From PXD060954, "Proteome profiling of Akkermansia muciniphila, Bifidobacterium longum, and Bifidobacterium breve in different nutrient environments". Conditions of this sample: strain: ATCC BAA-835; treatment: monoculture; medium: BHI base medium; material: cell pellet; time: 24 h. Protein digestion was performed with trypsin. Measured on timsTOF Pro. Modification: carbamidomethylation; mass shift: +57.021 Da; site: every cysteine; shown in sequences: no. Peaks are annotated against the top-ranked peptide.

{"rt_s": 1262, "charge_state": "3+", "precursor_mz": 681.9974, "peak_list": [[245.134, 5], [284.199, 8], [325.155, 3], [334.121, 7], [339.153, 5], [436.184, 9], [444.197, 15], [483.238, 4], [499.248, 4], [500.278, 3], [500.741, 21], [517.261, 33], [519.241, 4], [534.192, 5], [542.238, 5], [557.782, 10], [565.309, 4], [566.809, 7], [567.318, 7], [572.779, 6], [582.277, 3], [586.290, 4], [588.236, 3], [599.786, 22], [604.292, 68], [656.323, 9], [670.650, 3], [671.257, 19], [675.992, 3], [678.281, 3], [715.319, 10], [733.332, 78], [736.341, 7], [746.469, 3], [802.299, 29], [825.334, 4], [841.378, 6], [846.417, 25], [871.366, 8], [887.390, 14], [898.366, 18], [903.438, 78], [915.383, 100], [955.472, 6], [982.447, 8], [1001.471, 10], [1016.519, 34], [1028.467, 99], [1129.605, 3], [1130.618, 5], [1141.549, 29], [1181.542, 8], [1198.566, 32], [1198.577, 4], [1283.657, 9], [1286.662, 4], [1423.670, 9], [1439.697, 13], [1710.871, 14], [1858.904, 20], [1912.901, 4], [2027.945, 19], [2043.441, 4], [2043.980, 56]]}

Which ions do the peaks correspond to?
517.261: y5; 604.292: y6 +S; 733.332: y7 +E; 846.417: y8 +I; 903.438: y9 +G; 1016.519: y10 +L; 1129.605: y11 +L; 565.309: y11++; 1710.871: y16; 334.121: b2 +WM(+15.99); 671.257: b5 +AEH; 802.299: b6 +M; 915.383: b7 +L; 1028.467: b8 +L; 1141.549: b9 +L; 1198.577: b10 +G; 599.786: b10++; 499.248: y5-H2O; 715.319: y7-H2O; 887.390: a7; 675.992: precursor-H2O+++; 2043.980: precursor

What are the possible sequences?
- WM(+15.99)AEHMLLLGIESPDGTK (99%)

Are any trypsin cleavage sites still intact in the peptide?
Count: 0.